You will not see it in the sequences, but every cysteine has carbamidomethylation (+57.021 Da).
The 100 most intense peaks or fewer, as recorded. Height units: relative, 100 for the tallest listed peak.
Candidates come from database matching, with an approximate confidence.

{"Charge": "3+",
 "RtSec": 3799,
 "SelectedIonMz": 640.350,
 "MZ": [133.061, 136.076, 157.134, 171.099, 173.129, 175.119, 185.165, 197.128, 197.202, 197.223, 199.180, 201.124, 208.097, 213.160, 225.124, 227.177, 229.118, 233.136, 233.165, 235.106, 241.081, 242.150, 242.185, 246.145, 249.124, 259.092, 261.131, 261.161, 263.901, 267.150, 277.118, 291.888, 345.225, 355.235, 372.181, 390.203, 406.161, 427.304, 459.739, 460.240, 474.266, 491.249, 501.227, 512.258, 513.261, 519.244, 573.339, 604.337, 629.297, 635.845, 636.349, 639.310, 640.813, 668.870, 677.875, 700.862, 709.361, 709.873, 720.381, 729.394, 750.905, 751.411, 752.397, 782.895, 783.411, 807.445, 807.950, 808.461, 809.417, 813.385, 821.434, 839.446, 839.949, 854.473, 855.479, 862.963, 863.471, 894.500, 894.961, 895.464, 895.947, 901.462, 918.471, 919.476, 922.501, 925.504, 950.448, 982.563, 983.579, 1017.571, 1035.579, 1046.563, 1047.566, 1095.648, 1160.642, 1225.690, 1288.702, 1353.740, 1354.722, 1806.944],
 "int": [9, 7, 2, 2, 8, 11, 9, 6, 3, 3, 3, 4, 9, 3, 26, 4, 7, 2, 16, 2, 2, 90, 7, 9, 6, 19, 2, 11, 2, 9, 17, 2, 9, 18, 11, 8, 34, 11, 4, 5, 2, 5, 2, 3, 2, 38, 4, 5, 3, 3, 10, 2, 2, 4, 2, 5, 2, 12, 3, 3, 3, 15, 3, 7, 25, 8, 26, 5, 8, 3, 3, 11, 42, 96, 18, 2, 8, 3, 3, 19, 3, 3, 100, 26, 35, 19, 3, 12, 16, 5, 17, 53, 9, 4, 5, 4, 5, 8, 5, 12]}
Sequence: IQLFEEIKPTM[+15.9949]VEGLR
Confidence: very high
Mods: oxidation on M11
Chemical formula: C86H143N21O26S
Calculated monoisotopic mass: 1918.0234 Da
Cleavages seen: 11 of 15
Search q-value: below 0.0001
Protein: ubiquitinyl hydrolase 1 (SMACR_02643, A0A8S9A397)
Position in protein: 781-796
Protein's organism: Sordaria macrospora
Interpreted peaks: y1 175.12, b2-NH3 225.12, b2 242.15, y3 345.23, b3 355.24, int. LFE 390.20, int. FEE 406.16, y8++ 459.74, y4 474.27, int. LFEE 519.24, y5 573.34, y11-H2O++ 635.85, y12-NH3++ 700.86, y12++ 709.36, y6 720.38, y13-CH4SO++ 750.91, y13++ 782.90, y14-CH4SO++ 807.45, y14++ 839.45, y8-CH4SO 854.47, y8-CH4SO M+1 855.48, y15-NH3++ 894.96, y8 918.47, y8 M+1 919.48, y9-CH4SO 982.56, y9 1046.56, y9 M+1 1047.57, y10-CH4SO 1095.65, y11 1288.70, y12-CH4SO 1353.74

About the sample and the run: Source organism: Sordaria macrospora. Conditions of this sample: strain: R19027 (wild type); genotype: wild type; genome: PRJNA391581; material: mycelium; time: 7 days; medium: BMM liquid medium; method: trypsin digestion, pH 8. The peptides result from digestion with trypsin.